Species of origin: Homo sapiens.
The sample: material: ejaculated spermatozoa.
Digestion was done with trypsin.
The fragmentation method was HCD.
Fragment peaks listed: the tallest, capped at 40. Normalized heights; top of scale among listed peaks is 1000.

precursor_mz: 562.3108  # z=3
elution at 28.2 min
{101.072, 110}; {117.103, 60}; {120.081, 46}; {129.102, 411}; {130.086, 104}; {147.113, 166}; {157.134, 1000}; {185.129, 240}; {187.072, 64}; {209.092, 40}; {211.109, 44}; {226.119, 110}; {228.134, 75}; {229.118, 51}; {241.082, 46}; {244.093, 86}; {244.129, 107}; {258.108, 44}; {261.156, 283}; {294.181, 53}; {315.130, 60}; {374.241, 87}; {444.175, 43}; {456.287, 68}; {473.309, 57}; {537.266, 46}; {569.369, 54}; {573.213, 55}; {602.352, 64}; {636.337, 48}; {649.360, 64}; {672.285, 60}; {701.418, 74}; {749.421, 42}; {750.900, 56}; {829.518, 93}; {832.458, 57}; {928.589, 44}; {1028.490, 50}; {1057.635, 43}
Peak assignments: 101.07: Imm-Q | 129.10: y1-H2O | 130.09: y1-NH3 | 147.11: y1 | 157.13: a2 | 185.13: b2 | 187.07: AD internal | 211.11: EV-H2O internal | 228.13: IN internal | 229.12: EV internal | 244.09: DQ internal | 244.13: y2-NH3 | 258.11: QE internal | 261.16: y2 | 315.13: ADQ internal | 374.24: y3 | 444.18: ADQE internal | 456.29: y4-NH3 | 473.31: y4 | 602.35: y5 | 649.36: y11-NH3(2+) | 701.42: y6 | 750.90: y13(2+) | 829.52: y7 | 928.59: y8 | 1057.64: y9
Best candidate: AIADQEEVKVEVINK
Certainty: 99%
PTMs: none
Intensity explained: 82%
Backbone bonds with an ion: 10 of 14
From protein: Dynein axonemal heavy chain 17 (DNAH17, Q9UFH2)
Position in protein: 3099-3113
Organism: Homo sapiens
Precursor neutral mass: 1683.911 Da